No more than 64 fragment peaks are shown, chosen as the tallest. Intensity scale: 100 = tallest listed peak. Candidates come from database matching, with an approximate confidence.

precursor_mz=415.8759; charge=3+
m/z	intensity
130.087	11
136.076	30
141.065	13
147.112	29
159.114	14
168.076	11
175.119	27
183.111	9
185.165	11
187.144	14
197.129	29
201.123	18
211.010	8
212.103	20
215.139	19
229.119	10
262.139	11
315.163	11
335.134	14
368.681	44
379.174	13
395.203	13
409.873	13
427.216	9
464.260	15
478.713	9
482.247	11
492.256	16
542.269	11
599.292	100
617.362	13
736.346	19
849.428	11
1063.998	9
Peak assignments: 599.292 = y5 | 368.681 = y6²⁺ | 136.076 = immonium Y | 175.119 = y1 | 212.103 = int PN | 736.346 = y6 | 492.256 = b5-H2O | 379.174 = b4-H2O | 409.873 = p-H2O³⁺ | 395.203 = y3 | 849.428 = y7 | 315.163 = b6-H2O²⁺ | 168.076 = b2-H2O | 542.269 = y4 | 482.247 = y8²⁺
Candidates: {"QGPNLHGFYGR": 0.99}
Monoisotopic mass: 1244.6051 Da; Error: +0.7 ppm; Explained intensity: 57%; Bond coverage: 7 of 10; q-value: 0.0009; Measured neutral mass: 1244.606 Da; Order not shown by the fragments: Q1-P3, Y9-G10

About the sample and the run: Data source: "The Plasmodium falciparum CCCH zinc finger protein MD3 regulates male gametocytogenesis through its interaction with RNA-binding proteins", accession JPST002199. Sample details: organism: Plasmodium falciparum. Proteins were digested with trypsin. Fragmentation technique: HCD.